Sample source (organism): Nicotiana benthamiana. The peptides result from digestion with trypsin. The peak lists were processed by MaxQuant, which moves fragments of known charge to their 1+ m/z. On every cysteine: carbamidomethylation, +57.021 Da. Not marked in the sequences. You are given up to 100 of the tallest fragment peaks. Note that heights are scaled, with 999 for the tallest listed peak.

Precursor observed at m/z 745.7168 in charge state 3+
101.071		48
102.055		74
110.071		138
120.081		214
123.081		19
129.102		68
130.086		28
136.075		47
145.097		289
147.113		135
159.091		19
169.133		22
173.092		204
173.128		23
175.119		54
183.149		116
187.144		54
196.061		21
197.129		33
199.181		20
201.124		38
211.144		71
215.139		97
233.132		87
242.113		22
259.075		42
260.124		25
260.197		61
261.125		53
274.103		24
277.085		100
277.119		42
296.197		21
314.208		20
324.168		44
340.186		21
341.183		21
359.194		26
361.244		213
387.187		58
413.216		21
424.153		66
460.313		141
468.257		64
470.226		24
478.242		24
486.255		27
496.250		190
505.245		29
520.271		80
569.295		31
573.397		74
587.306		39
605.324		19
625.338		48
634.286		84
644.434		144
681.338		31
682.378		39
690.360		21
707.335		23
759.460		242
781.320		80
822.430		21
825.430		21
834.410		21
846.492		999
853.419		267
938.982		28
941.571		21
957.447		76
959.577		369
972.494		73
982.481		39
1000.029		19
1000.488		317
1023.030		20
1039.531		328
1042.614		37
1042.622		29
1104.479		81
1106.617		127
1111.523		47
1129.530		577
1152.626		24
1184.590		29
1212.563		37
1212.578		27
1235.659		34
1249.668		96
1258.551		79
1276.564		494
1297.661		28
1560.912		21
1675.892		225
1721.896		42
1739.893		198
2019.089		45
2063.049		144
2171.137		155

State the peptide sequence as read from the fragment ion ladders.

The neutral mass calculated from the precursor m/z 745.7168 and charge 3+ is 2234.129 Da.

Stepping through the y ions from the C-terminus, beginning from water plus a proton (19.018):
y1 147.113: +128.095 = K
y2 260.197: +113.084 = L/I
y3 361.244: +101.047 = T
y4 460.313: +99.069 = V
y5 573.397: +113.084 = L/I
y6 644.434: +71.037 = A
y7 759.460: +115.026 = D
y8 846.492: +87.032 = S
y9 959.577: +113.085 = L/I
y10 1106.617: +147.040 = M(+15.99)
y11 1235.659: +129.042 = E
y 1739.893: +504.234 = unidentified residues
y 2063.049: +323.156 = a gap consistent with H + W
What is left from the last y ion to MH+: 172.09 = a gap consistent with A + T

Start at 1.007 (a proton) and follow the b series from the N-terminus:
b2 173.092: +172.085 = a gap consistent with A + T
b3 260.124: +87.032 = S
b4 359.194: +99.070 = V
b5 496.250: +137.056 = H
b7 690.360: +194.110 = possibly P + P
b8 853.419: +163.059 = Y
b9 1000.488: +147.069 = F
b10 1129.530: +129.042 = E
b11 1276.564: +147.034 = M(+15.99)

Reading, N- to C-terminus: {172.085}SVH{194.110}YFEM[+15.9949]LSDALVTLK (unresolved stretches are given as masses). Leu and Ile weigh the same, so both are written L.

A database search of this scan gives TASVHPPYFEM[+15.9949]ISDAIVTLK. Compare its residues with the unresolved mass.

- TA: calculated 172.085, observed 172.085
- PP: calculated 194.106, observed 194.110
Whole peptide: calculated 2234.129 Da, measured 2234.129.

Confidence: near certain, 99%
Peak labels: 147.113 is y(1); 260.197 is y(2); 361.244 is y(3); 460.313 is y(4); 573.397 is y(5); 644.434 is y(6); 759.460 is y(7); 846.492 is y(8); 959.577 is y(9); 1106.617 is y(10); 1235.659 is y(11); 1739.893 is y(15); 938.982 is y(16)²⁺; 2063.049 is y(18); 173.092 is b(2); 260.124 is b(3); 359.194 is b(4); 496.250 is b(5); 690.360 is b(7); 853.419 is b(8); 1000.488 is b(9); 1129.530 is b(10); 1276.564 is b(11); 129.102 is y(1)-H2O; 130.086 is y(1)-NH3; 314.208 is y(6)-NH3²⁺; 941.571 is y(9)-H2O; 1042.614 is y(10)-CH4SO; 1675.892 is y(15)-CH4SO; 1721.896 is y(15)-H2O; 1023.030 is y(18)-H2O²⁺; 242.113 is b(3)-H2O; 341.183 is b(4)-H2O; 478.242 is b(5)-H2O; 982.481 is b(9)-H2O; 1111.523 is b(10)-H2O; 1212.563 is b(11)-CH4SO; 1258.551 is b(11)-H2O; 145.097 is a(2); 468.257 is a(5); 825.430 is a(8); 972.494 is a(9); 173.128 is internal-IS-CO; 187.144 is internal-TL-CO; 197.129 is internal-TL-H2O; 201.124 is internal-IS; 215.139 is internal-TL; 259.075 is internal-EM[+15.9949]-H2O; 261.125 is internal-PY; 274.103 is internal-SDA; 277.085 is internal-EM[+15.9949]; 277.119 is internal-FE; 324.168 is internal-SVH; 387.187 is internal-ISDA; 424.153 is internal-FEM[+15.9949]; 505.245 is internal-PPYF; 634.286 is internal-PPYFE; 781.320 is internal-PPYFEM[+15.9949]; 102.055 is Imm-E; 110.071 is Imm-H; 120.081 is Imm-F; 136.075 is Imm-Y